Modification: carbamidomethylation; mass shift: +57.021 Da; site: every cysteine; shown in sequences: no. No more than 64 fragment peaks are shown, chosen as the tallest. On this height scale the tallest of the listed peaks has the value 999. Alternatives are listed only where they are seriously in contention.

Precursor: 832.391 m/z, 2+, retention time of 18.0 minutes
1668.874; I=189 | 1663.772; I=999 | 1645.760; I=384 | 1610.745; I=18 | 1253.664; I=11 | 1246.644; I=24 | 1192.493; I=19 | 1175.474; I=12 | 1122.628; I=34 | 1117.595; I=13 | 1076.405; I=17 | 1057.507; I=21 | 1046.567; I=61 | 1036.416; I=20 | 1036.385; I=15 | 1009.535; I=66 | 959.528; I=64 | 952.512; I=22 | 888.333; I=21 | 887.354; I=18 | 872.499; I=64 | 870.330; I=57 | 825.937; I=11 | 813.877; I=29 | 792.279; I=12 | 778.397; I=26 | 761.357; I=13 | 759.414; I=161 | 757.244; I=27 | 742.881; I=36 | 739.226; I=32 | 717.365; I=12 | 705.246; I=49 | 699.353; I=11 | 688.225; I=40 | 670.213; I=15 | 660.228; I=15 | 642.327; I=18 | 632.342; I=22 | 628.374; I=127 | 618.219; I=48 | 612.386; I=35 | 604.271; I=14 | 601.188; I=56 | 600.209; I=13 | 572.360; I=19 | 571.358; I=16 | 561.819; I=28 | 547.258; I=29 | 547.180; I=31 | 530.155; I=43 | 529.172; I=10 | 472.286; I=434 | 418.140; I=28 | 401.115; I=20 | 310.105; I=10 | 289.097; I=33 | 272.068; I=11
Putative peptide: QCEEASSIMGVPSLR
Estimated probability: 0.99
Modified residues: only the fixed ones | Elemental formula: C67H114N20O25S2 | Monoisotopic mass: 1662.7705 Da | Explained intensity: 67% | Cleavages seen: 10 of 14 | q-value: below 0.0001 | Taxon: Akkermansia muciniphila
Annotated peaks: b2-NH3 (272.068); b2 (289.097); b3-NH3 (401.115); b3 (418.140); y4 (472.286); b4-H2O (529.172); b4-NH3 (530.155); b4 (547.180); y5 (571.358); b5-H2O (600.209); b5-NH3 (601.188); b5 (618.219); y6 (628.374); b6-NH3 (688.225); b6 (705.246); y7 (759.414); b7 (792.279); y8 (872.499); b8-H2O (887.354); b8-NH3 (888.333); y9 (959.528); b9 (1036.416); y10 (1046.567); b10-NH3 (1076.405); y11 (1117.595); b11-NH3 (1175.474); b11 (1192.493); y12 (1246.644); precursor (1663.772)

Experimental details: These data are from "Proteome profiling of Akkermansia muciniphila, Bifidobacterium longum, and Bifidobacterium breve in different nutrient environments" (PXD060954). The sample was taken from Akkermansia muciniphila ATCC BAA-835. Experimental condition: strain: ATCC BAA-835; treatment: monoculture; medium: BHI base medium; material: cell pellet; time: 24 h. The protein sample was treated with trypsin for digestion. For these measurements the instrument was timsTOF Pro.